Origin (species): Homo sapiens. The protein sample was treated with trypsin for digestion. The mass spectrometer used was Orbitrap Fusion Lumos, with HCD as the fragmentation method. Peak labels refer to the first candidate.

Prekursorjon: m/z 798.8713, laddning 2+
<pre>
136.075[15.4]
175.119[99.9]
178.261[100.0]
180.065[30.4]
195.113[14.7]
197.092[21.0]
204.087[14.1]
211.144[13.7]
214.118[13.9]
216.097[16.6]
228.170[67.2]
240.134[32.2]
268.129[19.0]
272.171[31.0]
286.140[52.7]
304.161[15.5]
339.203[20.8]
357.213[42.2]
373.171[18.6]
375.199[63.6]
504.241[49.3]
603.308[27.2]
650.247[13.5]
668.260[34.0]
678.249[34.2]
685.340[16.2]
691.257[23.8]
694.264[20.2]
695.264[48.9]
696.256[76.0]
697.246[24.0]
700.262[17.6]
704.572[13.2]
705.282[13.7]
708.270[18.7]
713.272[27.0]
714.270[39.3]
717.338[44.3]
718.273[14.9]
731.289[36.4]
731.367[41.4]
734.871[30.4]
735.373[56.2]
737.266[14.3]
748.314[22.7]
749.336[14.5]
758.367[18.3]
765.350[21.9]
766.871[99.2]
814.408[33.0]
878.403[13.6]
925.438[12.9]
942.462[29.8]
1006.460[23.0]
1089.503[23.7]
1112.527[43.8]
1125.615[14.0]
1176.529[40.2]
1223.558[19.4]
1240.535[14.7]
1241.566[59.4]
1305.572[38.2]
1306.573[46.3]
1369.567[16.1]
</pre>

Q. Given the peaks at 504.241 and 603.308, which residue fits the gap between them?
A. The gap amounts to 99.067; the matching residue is valine (V) at residue mass 99.068.

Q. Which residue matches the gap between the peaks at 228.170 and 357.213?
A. Here the gap is 129.043, a match for glutamate (E) with its residue mass of 129.043.

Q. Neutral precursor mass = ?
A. 1595.728 Da = 2 × (m/z − 1.00728).

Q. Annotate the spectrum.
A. y1 = 175.119, y2 = 304.161, y3 = 375.199, y4 = 504.241, y5 = 603.308, y6 = 731.367, y7 = 878.403, y8 = 1006.460, y10 = 1240.535, y11 = 1369.567, y12(2+) = 749.336, b2 = 228.170, b3 = 357.213, y7-CH4SO = 814.408, y8-CH4SO = 942.462, y9-CH4SO = 1089.503, y10-CH4SO = 1176.529, y11-CH4SO = 1305.572, y12-CH4SO(2+) = 717.338, b2-NH3 = 211.144, b3-H2O = 339.203, parent-CH4SO(2+) = 766.871, y11-CH4SO M+1 = 1306.573

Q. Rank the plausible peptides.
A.
- VKESM[+15.9949]QM[+15.9949]QVEAER, 99%

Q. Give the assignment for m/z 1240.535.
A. At m/z 1240.535: y10, corresponding to the last 10 residues (SMQMQVEAER), charge 1+.

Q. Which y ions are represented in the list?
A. y1, y2, y3, y4, y5, y6, y7, y8, y10, y11 and y12.

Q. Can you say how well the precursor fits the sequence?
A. The computed m/z is 798.8714; the error is therefore -0.2 ppm.